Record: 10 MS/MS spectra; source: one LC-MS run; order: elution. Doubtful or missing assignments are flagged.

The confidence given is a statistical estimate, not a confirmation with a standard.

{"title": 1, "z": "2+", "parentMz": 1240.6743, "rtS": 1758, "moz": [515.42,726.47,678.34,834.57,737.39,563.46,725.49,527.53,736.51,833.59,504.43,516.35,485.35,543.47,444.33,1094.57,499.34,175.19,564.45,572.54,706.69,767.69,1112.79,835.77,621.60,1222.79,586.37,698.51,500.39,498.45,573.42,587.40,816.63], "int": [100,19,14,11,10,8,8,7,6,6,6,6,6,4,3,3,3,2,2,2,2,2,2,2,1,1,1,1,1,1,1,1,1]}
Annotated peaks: 175.19 is y1+; 499.34 is y4+; 737.39 is b8+; 834.57 is b9+
Putative peptide: LASLPGVVPGKYDRPTGC[Carbamidomethyl]LLNPR (confidence 0.20); else [Carbamidomethyl]-ISTRWLPLPGGLMGHEYLARR (confidence 0.15); else ISTRWLPLPGGLMGH[Carbamidomethyl]EYLARR (confidence 0.15)

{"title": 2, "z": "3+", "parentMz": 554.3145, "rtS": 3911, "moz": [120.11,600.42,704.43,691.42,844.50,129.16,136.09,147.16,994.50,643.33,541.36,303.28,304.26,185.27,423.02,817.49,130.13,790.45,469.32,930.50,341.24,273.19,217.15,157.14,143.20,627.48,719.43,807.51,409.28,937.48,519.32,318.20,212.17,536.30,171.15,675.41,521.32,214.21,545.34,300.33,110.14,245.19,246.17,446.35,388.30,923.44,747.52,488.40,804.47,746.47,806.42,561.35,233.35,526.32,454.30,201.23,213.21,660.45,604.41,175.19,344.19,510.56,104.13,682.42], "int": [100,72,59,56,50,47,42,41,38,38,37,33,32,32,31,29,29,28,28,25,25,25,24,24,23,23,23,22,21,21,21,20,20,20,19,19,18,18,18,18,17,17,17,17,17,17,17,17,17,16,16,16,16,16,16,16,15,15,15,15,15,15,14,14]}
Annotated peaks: no assignments
Putative peptide: unknown

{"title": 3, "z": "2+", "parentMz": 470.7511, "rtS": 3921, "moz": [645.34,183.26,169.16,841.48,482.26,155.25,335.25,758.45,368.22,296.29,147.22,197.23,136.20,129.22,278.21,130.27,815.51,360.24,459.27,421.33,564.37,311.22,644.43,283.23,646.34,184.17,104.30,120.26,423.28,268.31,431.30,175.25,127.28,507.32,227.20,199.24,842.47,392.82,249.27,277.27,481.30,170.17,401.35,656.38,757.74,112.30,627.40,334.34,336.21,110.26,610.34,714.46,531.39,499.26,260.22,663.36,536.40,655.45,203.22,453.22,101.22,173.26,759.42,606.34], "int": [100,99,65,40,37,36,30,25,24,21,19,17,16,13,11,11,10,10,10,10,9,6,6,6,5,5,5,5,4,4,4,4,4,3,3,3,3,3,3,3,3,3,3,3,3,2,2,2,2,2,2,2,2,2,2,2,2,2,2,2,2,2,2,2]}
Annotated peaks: 120.26 is imm. F; 129.22 is y1-H2O+; 136.20 is imm. Y; 147.22 is y1+; 155.25 is a2+; 183.26 is b2+; 260.22 is y2-H2O+; 268.31 is a3+; 278.21 is y2+ or b3-H2O+; 296.29 is b3+; 335.25 is y3+; 431.30 is a4+; 459.27 is b4+; 482.26 is y4+; 606.34 is b5+; 627.40 is y5-H2O+; 645.34 is y5+; 646.34 is y5+ iso1; 663.36 is b6+; 758.45 is y6+; 759.42 is y6+ iso1; 815.51 is y7+
Putative peptide: [Delta:H(2)C(2)]-VGIYFGMK (confidence 0.65)

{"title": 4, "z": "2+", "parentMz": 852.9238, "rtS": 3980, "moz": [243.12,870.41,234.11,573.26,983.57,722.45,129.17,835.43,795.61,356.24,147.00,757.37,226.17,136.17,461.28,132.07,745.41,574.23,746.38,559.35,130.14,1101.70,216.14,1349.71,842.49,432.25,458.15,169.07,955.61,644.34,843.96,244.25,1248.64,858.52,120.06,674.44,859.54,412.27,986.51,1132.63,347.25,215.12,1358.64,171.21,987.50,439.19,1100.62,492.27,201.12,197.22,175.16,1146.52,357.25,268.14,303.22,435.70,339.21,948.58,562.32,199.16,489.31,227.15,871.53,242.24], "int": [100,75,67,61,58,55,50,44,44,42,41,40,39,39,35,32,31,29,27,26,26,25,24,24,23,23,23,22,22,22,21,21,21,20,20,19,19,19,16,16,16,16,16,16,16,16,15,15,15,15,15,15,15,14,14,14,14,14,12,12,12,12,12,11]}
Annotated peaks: 129.17 is y1-H2O+; 136.17 is imm. Y; 147.00 is y1+; 216.14 is y2-H2O+; 234.11 is y2+; 347.25 is y3+; 435.70 is b8++; 458.15 is b4+; 492.27 is b9++; 559.35 is y5+; 573.26 is b5+; 574.23 is b5+ iso1; 644.34 is b6+; 722.45 is y6+; 757.37 is b7+; 795.61 is y14++; 835.43 is y7+; 842.49 is a8+; 843.96 is precursor-H2O++; 870.41 is b8+; 871.53 is b8+ iso1; 948.58 is y8+; 983.57 is b9+; 1132.63 is y10+; 1146.52 is b10+; 1358.64 is b12+
Putative peptide: DRGEDALIIYD[Dehydrated]DLSK (confidence 0.45); else DRGEDALIIYDD[Dehydrated]LSK (confidence 0.45)

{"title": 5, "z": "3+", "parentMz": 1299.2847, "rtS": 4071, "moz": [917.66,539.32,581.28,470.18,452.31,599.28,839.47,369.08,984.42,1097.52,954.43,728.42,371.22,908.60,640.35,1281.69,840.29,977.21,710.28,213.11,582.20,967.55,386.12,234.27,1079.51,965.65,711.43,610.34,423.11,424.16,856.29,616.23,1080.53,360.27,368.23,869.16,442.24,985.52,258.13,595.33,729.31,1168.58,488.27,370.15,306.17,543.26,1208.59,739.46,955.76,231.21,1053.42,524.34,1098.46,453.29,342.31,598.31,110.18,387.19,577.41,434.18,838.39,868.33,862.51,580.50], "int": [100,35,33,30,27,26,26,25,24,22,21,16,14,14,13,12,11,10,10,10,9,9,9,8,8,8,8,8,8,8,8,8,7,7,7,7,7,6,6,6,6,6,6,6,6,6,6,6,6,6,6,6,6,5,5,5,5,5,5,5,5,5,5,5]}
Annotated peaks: 110.18 is imm. H; 234.27 is y2+; 258.13 is b2+; 368.23 is b3-H2O+; 369.08 is b3-NH3+; 370.15 is b3-NH3+ iso1; 371.22 is y3+; 386.12 is b3+; 442.24 is y4+; 470.18 is b4-NH3+; 539.32 is y5+; 598.31 is b5-H2O+; 599.28 is b5-NH3+; 616.23 is b5+; 640.35 is y6+; 839.47 is y8+; 840.29 is y8+ iso1; 856.29 is b7-NH3+; 869.16 is y17++; 908.60 is y18-H2O++; 917.66 is y18++; 954.43 is y9+; 967.55 is b16++; 984.42 is b8-NH3+; 985.52 is b8-NH3+ iso1; 1053.42 is y10+; 1097.52 is b9-NH3+; 1098.46 is b9-NH3+ iso1; 1168.58 is y11+
Putative peptide: QEQTEEQQIVEE[Dehydrated]QRPVEPPVETAADVDAQTPAHSK (confidence 0.10); else QEQTEEQQIVE[Dehydrated]EQRPVEPPVETAADVDAQTPAHSK (confidence 0.10); else QEQTEEQQIVEEQRPVE[Dehydrated]PPVETAADVDAQTPAHSK (confidence 0.10)

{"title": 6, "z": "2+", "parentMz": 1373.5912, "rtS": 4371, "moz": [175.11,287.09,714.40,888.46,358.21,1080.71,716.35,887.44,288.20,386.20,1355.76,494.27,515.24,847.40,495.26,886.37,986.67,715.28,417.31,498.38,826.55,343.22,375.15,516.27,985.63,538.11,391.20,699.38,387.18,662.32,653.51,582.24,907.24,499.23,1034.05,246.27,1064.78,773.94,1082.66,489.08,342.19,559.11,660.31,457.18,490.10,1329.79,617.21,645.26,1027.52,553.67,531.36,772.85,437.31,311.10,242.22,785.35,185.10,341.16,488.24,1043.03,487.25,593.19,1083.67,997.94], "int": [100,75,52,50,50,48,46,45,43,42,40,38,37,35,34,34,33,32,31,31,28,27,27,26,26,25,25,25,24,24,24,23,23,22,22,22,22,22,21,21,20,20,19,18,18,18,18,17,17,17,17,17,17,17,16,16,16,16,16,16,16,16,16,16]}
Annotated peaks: 175.11 is y1+ or b2+; 246.27 is y2+; 417.31 is b4+; 487.25 is y5-H2O+; 488.24 is y5-NH3+ or a5+; 498.38 is b5-H2O+; 516.27 is b5+; 617.21 is b6+; 785.35 is b8-H2O+
Putative peptide: SSLEVTGEDEEDSNISSGDSLSSDGAR via the M+3 peak (confidence 0.65)

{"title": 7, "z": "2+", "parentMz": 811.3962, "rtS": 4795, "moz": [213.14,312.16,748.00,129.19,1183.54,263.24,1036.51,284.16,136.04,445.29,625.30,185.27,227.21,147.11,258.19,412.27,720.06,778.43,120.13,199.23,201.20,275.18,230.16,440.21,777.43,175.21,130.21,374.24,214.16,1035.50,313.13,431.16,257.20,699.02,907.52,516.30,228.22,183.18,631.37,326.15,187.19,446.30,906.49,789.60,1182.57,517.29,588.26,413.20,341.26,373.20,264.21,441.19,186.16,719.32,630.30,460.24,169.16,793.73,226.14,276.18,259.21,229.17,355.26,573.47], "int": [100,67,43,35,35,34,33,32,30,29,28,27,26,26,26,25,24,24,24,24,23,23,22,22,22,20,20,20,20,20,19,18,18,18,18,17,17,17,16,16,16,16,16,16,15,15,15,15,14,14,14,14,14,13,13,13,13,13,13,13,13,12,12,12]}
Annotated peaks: 120.13 is imm. F; 129.19 is b2+ or y1-H2O+; 147.11 is y1+; 226.14 is b3+; 257.20 is y2-H2O+; 258.19 is y2-NH3+; 275.18 is y2+; 341.26 is b4+; 374.24 is y3+; 412.27 is a5+; 440.21 is b5+; 445.29 is y4+; 516.30 is y5+; 631.37 is y6+; 699.02 is y12++; 778.43 is y7+; 906.49 is y8+; 1035.50 is y9+; 1182.57 is y10+
Putative peptide: GAPDVFEQFN[Deamidated]AAVQK (confidence 0.50); else GAPDVFEQ[Deamidated]FNAAVQK (confidence 0.30)

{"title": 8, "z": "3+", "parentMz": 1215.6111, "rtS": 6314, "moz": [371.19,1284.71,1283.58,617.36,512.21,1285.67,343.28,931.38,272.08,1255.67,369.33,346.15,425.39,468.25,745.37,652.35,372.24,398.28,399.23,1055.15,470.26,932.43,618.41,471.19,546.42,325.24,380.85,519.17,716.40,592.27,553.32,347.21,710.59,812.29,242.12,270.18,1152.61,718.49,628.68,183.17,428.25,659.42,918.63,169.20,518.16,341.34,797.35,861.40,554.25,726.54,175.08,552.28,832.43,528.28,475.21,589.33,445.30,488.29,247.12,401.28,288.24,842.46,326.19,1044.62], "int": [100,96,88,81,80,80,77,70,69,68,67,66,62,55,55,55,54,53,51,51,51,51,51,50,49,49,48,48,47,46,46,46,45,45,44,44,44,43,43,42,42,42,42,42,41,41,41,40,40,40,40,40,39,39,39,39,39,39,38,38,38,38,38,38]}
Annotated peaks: no assignments
Putative peptide: unidentified

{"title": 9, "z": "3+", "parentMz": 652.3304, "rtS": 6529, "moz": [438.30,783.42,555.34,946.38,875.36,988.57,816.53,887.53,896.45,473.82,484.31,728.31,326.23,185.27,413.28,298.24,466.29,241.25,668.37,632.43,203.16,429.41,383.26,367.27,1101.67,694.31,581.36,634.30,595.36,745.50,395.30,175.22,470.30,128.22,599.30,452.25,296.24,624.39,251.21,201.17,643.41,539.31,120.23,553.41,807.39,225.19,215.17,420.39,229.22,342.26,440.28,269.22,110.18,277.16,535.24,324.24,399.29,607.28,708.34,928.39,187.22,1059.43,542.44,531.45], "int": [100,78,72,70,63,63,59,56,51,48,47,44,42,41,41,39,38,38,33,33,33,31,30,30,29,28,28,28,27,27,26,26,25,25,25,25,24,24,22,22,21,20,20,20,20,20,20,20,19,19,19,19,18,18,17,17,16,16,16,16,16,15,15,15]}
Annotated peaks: 110.18 is imm. H; 128.22 is a1+; 241.25 is a2+; 251.21 is b2-H2O+; 269.22 is b2+; 326.23 is y3+; 383.26 is b3+; 395.30 is y4-H2O+; 413.28 is y4+; 452.25 is b4-H2O+; 470.30 is b4+; 484.31 is y5+; 555.34 is y6+; 581.36 is b5-H2O+; 599.30 is b5+; 668.37 is y7+; 728.31 is b6+; 783.42 is y8+; 875.36 is b7+; 896.45 is y9+; 928.39 is b8-H2O+; 946.38 is b8+; 1059.43 is b9+
Putative peptide: [Acetyl]-LLNSEEM[Oxidation]ALLDIAASHVA (confidence 0.75)

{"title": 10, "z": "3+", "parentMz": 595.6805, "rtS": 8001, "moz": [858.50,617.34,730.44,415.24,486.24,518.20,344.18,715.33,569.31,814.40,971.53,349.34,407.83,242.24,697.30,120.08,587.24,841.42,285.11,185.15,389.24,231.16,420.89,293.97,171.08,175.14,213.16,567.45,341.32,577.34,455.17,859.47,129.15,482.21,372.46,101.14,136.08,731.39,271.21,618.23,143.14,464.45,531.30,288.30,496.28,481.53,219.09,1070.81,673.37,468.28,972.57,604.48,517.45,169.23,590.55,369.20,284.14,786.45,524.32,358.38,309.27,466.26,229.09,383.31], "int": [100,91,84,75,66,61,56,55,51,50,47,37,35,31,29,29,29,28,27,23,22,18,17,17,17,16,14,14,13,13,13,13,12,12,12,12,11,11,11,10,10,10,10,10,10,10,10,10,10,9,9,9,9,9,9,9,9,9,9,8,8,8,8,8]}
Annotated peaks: 120.08 is imm. F; 175.14 is y1+; 213.16 is b2-H2O+; 231.16 is b2+; 288.30 is y2+; 309.27 is y5++; 344.18 is b3+; 389.24 is y3+; 407.83 is b8++; 415.24 is b4+; 464.45 is b9++; 468.28 is b5-H2O+; 486.24 is b5+ or y8++; 518.20 is y4+; 569.31 is b6-H2O+; 587.24 is b6+; 617.34 is y5+; 618.23 is y5+ iso1; 697.30 is b7-H2O+; 715.33 is b7+; 730.44 is y6+; 731.39 is y6+ iso1; 814.40 is b8+; 841.42 is y7-NH3+; 858.50 is y7+; 859.47 is y7+ iso1; 971.53 is y8+; 972.57 is y8+ iso1
Putative peptide: [Delta:H(2)C(2)]-FGLAATQVLQLVETLR (confidence 0.85)
Backbone bonds with an ion: 13 of 15
Residues the ladder does not order: F1-G2, A5-T6

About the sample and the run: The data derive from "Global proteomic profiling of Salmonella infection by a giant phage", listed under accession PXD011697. The analysed material came from Salmonella phage SPN3US. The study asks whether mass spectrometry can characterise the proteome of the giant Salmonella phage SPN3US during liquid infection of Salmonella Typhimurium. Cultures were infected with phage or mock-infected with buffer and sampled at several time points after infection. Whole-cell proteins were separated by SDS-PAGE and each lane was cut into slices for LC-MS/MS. Conditions of this sample: material: cells; medium: M9CA medium with glucose. The digesting enzyme was trypsin. The peptides were measured on Orbitrap Fusion Lumos. Fragment masses are of low resolution, good to about 0.5 m/z.